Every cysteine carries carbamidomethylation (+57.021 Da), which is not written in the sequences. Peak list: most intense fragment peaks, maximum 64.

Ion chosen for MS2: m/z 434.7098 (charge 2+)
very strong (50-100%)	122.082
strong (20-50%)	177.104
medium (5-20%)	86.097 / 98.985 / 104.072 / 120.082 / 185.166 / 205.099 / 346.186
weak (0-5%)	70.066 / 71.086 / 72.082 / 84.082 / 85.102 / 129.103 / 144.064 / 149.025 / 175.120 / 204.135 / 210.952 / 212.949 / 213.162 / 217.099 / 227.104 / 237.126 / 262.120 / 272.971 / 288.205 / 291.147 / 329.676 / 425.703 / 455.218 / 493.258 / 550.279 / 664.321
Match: FGGGGFGGGR, probability 90%
Molecular formula: C38H53N13O11
Theoretical neutral mass: 867.3987 Da
Mass error: +7.2 ppm
Explained intensity: 29%
Bond coverage: 6 of 9
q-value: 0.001
Cleavage: one end was not made by the enzyme
Stretches of unproven order: F1-G2
Fragment assignments: {"a2": 177.104, "F immonium": 120.082, "y4": 346.186, "b2": 205.099, "y8": 664.321, "prec-H2O++": 425.703, "y6": 550.279, "b3": 262.120, "y5": 493.258, "y1": 175.120}

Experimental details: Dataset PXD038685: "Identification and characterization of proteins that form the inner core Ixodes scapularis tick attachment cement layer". Organisms in this study: Ixodes scapularis and Oryctolagus cuniculus. The study identifies proteins forming the inner core layer of Ixodes scapularis attachment cement, aiming to find targets whose disruption would prevent tick feeding. Cement was isolated by laser-capture microdissection from cryosections of rabbit skin biopsies at sites where adult female ticks had been attached for 6 h or 24 h, and proteins were identified by LC-MS/MS, with unfed tick mouthparts used for comparison. Sample details: extract: urea protein extract, trypsin digest. Proteins were cut into peptides with trypsin. Instrument | Q Exactive HF.